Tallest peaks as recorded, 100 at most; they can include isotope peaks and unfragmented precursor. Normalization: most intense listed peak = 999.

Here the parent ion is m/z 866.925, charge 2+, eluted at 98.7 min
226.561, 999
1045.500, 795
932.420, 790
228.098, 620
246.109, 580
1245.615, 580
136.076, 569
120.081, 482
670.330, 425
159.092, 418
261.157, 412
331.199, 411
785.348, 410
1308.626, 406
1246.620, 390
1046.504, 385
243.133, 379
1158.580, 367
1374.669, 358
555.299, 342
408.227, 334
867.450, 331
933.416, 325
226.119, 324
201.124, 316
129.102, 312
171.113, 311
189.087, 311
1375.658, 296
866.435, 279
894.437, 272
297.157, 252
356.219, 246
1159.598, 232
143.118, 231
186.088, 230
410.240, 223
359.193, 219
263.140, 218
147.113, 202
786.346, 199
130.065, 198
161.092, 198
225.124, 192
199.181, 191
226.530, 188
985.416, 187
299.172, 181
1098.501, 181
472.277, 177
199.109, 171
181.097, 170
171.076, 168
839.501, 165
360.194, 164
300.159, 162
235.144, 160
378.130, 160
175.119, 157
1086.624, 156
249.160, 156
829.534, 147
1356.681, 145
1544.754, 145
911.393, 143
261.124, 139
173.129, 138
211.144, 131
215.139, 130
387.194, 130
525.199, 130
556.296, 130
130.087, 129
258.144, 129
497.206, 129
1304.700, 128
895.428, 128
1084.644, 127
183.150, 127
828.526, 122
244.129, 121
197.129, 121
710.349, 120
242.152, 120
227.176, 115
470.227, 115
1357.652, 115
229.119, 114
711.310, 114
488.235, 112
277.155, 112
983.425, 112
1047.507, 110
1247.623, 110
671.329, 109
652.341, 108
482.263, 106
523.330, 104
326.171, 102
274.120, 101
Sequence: TSGLESLLFDDFFNK (confidence 0.99)
Formula: C80H117N17O26 | Explained intensity: 46% | Backbone bonds with an ion: 13 of 14 | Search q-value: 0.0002 | Protein match: 6-phosphogluconate dehydrogenase, decarboxylating (FOMPIDRAFT_1021897, S8G1G7) | Measured neutral mass: 1731.835 Da
Fragment assignments: 1045.500 (y8) | 932.420 (y7) | 228.098 (b3-H2O) | 246.109 (b3) | 1245.615 (y10) | 120.081 (Imm-F) | 670.330 (y5) | 261.157 (y2) | 331.199 (a4) | 785.348 (y6) | 1246.620 (y10 iso1) | 1046.504 (y8 iso1) | 1158.580 (y9) | 1374.669 (y11) | 555.299 (y4) | 408.227 (y3) | 933.416 (y7 iso1) | 129.102 (y1-H2O) | 189.087 (b2) | 359.193 (b4) | 147.113 (y1) | 786.346 (y6 iso1) | 161.092 (a2) | 171.076 (b2-H2O) | 378.130 (internal FDD) | 1544.754 (y13) | 525.199 (internal FDDF) | 130.087 (y1-NH3) | 258.144 (internal SGL) | 244.129 (y2-NH3) | 470.227 (b5-H2O) | 1357.652 (y11-NH3) | 488.235 (b5) | 1047.507 (y8 iso2) | 1247.623 (y10 iso2) | 671.329 (y5 iso1)

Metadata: This sample is of Fomitopsis pinicola origin. Protease: trypsin. Mass spectrometer: Orbitrap Exploris 480.